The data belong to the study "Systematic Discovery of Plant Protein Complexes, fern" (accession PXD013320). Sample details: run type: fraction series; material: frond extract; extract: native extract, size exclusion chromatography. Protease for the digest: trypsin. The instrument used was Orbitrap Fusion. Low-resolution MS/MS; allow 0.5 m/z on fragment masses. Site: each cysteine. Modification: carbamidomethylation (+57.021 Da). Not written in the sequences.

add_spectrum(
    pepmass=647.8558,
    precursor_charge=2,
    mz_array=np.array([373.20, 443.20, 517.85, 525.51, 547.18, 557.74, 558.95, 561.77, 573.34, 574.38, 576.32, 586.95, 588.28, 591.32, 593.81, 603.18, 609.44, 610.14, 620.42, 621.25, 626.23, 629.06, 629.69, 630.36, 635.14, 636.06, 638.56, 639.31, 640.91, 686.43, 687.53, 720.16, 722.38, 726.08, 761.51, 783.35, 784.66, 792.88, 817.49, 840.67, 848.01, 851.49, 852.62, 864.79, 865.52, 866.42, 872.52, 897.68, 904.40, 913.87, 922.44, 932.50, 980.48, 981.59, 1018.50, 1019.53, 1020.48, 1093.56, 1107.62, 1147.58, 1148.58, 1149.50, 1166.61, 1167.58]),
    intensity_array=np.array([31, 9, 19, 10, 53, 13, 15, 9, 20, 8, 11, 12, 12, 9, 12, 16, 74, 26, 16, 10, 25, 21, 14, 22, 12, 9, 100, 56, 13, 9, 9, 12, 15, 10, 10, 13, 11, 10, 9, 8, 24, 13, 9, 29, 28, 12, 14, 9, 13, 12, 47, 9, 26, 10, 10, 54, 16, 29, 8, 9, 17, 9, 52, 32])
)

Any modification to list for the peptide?
Modifications to report: none.

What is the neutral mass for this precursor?
1293.697 Da, i.e. (m/z − 1.00728) × 2.

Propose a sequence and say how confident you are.
KFFGELSLPEK - 99%

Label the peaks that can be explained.
y3 = 373.20, y5 = 573.34, y5 isotope = 574.38, b5-H2O = 591.32, b5 = 609.44, precursor-H2O(2+) = 638.56, y6 = 686.43, b6 = 722.38, y8 = 872.52, b8-H2O = 904.40, b8 = 922.44, y9 = 1019.53, y9 isotope = 1020.48, b10 = 1148.58, b10 isotope = 1149.50, y10 = 1166.61, y10 isotope = 1167.58

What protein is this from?
Elongation factor 1-gamma (KP509_09G069500, A0A8T2U3M3), residues 202 to 212.

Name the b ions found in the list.
b5, b6, b8 and b10.

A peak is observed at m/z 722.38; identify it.
At m/z 722.38 the ion is b6, which denotes the first 6 residues (KFFGEL), charge 1+.

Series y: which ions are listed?
y3, y5, y6, y8, y9 and y10.